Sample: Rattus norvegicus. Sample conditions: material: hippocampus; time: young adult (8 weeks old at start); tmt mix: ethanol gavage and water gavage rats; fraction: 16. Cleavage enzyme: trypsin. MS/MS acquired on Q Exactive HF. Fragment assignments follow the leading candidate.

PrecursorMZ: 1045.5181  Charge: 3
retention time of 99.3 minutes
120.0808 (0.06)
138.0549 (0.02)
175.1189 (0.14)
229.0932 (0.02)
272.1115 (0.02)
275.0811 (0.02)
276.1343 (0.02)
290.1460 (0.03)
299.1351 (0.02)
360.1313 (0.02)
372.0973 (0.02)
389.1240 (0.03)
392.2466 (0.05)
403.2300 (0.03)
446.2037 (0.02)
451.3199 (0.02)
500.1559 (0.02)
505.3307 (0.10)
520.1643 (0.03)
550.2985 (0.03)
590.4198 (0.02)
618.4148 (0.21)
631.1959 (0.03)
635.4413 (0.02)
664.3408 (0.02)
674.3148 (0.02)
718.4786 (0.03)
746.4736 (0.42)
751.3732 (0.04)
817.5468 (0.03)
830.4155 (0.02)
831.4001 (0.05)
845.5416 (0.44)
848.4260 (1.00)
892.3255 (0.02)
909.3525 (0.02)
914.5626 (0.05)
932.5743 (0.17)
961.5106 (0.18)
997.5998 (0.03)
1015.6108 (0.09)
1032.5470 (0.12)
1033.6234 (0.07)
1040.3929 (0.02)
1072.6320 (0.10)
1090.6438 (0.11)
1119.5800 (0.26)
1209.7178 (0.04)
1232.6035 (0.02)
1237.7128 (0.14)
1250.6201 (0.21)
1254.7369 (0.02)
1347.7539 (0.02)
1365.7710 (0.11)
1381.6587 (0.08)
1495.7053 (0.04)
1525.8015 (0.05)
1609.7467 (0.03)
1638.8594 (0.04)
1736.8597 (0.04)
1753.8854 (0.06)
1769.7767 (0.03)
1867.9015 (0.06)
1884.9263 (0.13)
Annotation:
y_1 +R	175.12
y_2 +D	290.15
y_3 +L	403.23
y_4 +F	550.30
y_5 +N	664.34
y_6 +S	751.37
y_7 +P	848.43
y_8 +L	961.51
y_9 +A	1032.55
y_10 +S	1119.58
y_11 +M	1250.62
y_12 +M	1381.66
y_13 +N	1495.71
y_14 +N	1609.75
y_15 +C[Carbamidomethyl]	1769.78
b_1 +[TMTpro]-S	392.25
b_2 +L	505.33
b_3 +L	618.41
b_4 +Q	746.47
b_5 +V	845.54
b_6 +S	932.57
b_7 +T	1033.62
b_8 +G	1090.64
b_9 +F	1237.71
b_10 +Q	1365.77
b_11 +C[Carbamidomethyl]	1525.80
b_13 +NN	1753.89
b_14 +M	1884.93
y_7-H2O	830.42
y_7-NH3	831.40
y_11-H2O	1232.60
b_6-H2O	914.56
b_7-H2O	1015.61
b_8-H2O	1072.63
b_10-H2O	1347.75
b_13-NH3	1736.86
b_14-NH3	1867.90
a_3	590.42
a_4	718.48
a_5	817.55
a_9	1209.72
internal NN	229.09
internal C[Carbamidomethyl]N	275.08
internal FQ	276.13
internal PSN	299.14
internal NNM	360.13
internal C[Carbamidomethyl]NN	389.12
internal PSNF	446.20
internal C[Carbamidomethyl]NNM	520.16
internal PSNFLD	674.31
immonium F	120.08
Shortlist: {"[TMTpro]-SLLQVSTGFQC[Carbamidomethyl]NNMMSALPSNFLDR": "99%"}
Elemental formula: C128[13C]7H217N35[15N]2O42S3; Precursor error: +0.2 ppm; Bonds covered: 24 of 24; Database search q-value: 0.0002; Residues whose order the peaks leave open: none